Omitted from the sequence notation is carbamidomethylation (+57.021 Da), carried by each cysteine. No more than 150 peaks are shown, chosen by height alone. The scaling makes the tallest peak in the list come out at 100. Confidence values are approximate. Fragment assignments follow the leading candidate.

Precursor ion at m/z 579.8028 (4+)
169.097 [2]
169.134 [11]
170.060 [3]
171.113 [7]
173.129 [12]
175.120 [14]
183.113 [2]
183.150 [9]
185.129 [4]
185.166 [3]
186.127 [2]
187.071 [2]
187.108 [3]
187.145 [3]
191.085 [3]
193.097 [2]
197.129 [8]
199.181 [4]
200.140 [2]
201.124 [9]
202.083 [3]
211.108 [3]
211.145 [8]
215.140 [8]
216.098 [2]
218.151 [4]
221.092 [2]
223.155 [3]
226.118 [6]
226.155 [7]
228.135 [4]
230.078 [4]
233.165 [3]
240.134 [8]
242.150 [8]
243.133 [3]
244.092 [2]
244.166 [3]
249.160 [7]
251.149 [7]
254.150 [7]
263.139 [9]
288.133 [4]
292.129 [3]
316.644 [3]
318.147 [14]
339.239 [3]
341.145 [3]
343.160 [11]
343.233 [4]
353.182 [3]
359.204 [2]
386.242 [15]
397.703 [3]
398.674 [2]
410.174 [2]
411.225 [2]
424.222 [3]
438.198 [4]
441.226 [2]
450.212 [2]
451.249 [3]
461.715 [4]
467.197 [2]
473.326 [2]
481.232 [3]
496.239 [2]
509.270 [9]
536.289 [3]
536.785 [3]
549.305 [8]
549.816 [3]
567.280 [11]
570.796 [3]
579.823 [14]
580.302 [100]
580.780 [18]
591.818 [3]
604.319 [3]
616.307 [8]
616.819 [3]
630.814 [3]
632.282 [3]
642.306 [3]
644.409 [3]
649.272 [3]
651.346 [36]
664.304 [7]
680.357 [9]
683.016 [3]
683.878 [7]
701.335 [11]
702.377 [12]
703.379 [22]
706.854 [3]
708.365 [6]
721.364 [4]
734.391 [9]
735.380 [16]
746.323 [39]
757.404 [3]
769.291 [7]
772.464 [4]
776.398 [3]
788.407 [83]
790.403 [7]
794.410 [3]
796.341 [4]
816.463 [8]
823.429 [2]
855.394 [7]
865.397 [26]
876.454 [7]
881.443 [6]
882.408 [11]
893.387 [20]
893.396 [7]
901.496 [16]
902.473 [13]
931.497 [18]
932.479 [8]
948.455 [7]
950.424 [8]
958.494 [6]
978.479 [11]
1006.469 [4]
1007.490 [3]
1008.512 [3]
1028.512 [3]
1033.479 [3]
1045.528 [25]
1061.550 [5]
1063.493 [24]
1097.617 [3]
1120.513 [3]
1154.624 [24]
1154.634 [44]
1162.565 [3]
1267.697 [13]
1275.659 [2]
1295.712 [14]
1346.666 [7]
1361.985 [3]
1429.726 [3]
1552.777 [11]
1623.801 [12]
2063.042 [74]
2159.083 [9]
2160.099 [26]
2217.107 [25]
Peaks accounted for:
- y4, 509.270
- y6 +AA, 651.346
- y7 +H, 788.407
- y8 +I, 901.496
- y8 2+, 451.249
- y10 +PV, 1097.617
- y10 2+, 549.305
- y11 +G, 1154.634
- y12 +I, 1267.697
- y19, 2063.042
- y20 +P, 2160.099
- y21 +G, 2217.107
- b3 +VGP, 254.150
- b11, 1162.565
- b14 2+ +GPV, 708.365
- a3, 226.155
- internal PQD, 341.145
- internal PPQD, 438.198
- internal PPQDHG, 632.282
- internal PQDHGN, 649.272
Leading candidate: VGPPQDHGNFIGPVIHAASFQK
Estimated confidence: 90%
Mods: none
Elemental formula: C106H158N30O29
Calculated monoisotopic mass: 2315.1811 Da
Matched intensity: 28%
Cleavages seen: 10 of 21
From protein: Multifunctional fusion protein (SMACR_02805, A0A8S9A1V2)
Residues: 409-430
Observed mass: 2315.182 Da
Order not fixed by the main ion series: P4-F10, P13-V14, S19-K22

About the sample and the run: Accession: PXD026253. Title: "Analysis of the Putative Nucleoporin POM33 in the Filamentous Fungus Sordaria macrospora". The sample originates from Sordaria macrospora. Digest: trypsin. What were the spectra measured on? Q Exactive HF. The peak lists were processed by MaxQuant, which moves fragments of known charge to their 1+ m/z.